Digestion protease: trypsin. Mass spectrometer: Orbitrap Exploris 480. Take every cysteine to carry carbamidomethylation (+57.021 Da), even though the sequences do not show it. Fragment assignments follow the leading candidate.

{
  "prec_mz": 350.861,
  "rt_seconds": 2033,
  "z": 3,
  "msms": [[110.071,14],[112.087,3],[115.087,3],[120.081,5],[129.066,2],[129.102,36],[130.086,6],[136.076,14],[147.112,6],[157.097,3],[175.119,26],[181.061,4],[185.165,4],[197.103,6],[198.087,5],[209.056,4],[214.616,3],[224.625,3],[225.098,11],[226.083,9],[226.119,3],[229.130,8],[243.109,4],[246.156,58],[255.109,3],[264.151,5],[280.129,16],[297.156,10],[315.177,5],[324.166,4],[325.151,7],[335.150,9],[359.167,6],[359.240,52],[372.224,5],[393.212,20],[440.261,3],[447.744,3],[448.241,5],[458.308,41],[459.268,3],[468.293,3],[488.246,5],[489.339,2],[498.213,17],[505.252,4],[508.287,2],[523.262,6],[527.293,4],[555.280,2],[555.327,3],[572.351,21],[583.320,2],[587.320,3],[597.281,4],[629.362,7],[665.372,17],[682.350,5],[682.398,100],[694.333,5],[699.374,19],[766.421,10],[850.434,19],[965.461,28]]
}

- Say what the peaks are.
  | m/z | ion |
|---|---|
| 147.112 | y1 +K |
| 372.224 | y3 +PQ |
| 629.362 | y6 +GSL |
| 766.421 | y7 +H |
| 447.744 | y9 2+ +GA |
| 157.097 | b2 +GV |
| 130.086 | y1-NH3 |
| 129.102 | a2 |
| 110.071 | immonium H |

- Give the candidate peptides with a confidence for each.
  GVGAHGSLPQK
Match confidence: confident
Alternatives: -

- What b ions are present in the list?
  b2.

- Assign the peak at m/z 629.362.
  m/z 629.362: y6, the last 6 residues (GSLPQK), charge 1+.